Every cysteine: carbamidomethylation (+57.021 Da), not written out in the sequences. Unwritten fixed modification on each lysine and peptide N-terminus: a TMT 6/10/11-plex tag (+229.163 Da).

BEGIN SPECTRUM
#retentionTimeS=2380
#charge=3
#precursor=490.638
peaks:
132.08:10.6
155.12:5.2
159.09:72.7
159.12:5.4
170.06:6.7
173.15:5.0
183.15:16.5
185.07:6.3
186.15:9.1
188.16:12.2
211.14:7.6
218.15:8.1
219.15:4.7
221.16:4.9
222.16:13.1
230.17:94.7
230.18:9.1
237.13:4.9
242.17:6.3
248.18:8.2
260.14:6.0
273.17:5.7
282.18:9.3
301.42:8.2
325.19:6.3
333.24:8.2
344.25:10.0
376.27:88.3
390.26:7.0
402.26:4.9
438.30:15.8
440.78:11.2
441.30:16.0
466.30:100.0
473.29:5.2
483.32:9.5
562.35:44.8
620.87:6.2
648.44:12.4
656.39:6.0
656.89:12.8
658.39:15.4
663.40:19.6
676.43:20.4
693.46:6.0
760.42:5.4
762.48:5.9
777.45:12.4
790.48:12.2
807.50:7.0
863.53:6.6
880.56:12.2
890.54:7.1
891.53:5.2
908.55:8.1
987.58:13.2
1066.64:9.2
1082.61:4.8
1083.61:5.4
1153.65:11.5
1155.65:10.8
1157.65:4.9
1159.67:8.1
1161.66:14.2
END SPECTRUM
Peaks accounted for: 159.09 -> immonium W, 183.15 -> internal PL-CO, 211.14 -> internal PL, 230.17 -> whole tag, 242.17 -> b2++, 273.17 -> y2-NH3++, 282.18 -> b3-NH3++, 325.19 -> internal PLN, 376.27 -> y1, 466.30 -> b2-NH3, 483.32 -> b2, 562.35 -> y2, 663.40 -> y3, 676.43 -> b4-NH3, 693.46 -> b4, 760.42 -> y4-NH3, 777.45 -> y4, 790.48 -> b5-NH3, 807.50 -> b5, 880.56 -> a6, 890.54 -> y5, 891.53 -> b6-NH3, 908.55 -> b6, 987.58 -> y6
Possible peptides:
#1 PRPLNTWK (very high)
Chemical formula: C63[13C]8H114N16[15N]2O15
Explained intensity: 63%
Backbone bonds with an ion: 6 of 7
Neutral mass: 1468.892 Da

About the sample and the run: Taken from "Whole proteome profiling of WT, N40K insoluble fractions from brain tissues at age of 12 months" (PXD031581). The sample analysed here came from Mus musculus. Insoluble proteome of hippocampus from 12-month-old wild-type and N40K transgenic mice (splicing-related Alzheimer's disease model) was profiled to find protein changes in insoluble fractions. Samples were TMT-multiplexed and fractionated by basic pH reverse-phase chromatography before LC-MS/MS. Conditions of this sample: run type: fraction series; material: hippocampus; time: 12 months of age; extract: RIPA-insoluble fraction (8 M urea, 2% SDS); tmt mix: wild type and N40K transgenic; fraction: 29. The proteins were cleaved with trypsin. Instrument = Q Exactive HF; fragmentation = HCD.